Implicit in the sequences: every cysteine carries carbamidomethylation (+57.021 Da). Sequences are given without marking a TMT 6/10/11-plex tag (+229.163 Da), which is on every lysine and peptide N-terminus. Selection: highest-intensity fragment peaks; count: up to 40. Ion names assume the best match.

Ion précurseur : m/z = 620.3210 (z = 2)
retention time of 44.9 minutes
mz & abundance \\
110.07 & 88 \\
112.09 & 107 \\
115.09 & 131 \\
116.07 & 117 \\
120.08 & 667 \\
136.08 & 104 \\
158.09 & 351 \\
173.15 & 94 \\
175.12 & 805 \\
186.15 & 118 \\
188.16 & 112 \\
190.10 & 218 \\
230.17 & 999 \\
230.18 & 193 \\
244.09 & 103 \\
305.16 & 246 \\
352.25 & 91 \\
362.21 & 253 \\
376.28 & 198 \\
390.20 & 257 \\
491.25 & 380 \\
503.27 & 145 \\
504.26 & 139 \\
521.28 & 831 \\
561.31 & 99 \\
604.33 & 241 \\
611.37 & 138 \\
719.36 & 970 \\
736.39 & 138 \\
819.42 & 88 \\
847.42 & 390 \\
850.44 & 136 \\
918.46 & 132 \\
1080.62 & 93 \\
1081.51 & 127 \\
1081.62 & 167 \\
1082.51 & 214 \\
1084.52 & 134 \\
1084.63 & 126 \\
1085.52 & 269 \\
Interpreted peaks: 175.12 (y1 +R), 521.28 (y4 +QAF), 850.44 (y7 +TLD), 390.20 (b1 +C), 491.25 (b2 +T), 604.33 (b3 +L), 719.36 (b4 +D), 847.42 (b5 +Q), 918.46 (b6 +A), 158.09 (y1-17), 305.16 (y2-17), 503.27 (y4-18), 504.26 (y4-17), 362.21 (a1), 819.42 (a5), 244.09 (internal DQ), 112.09 (imm(R-17)), 120.08 (imm(F)), 230.17 (tag ion)
What it could be:
#1 CTLDQAFR: 99%
PTMs: only the fixed ones; Molecular formula: C50[13C]4H87N14[15N]O16S; Precursor error: -0.5 ppm; Share of listed intensity explained: 71%; Cleavages seen: 7 of 7; Organism: Homo sapiens; Order taken from the database: none

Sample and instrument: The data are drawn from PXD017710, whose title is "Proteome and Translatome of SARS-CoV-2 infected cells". Organism(s): Homo sapiens. Sample conditions: run type: fraction series; material: cells; fraction: 4. Cleaved with trypsin. Which instrument and fragmentation? Q Exactive HF and HCD.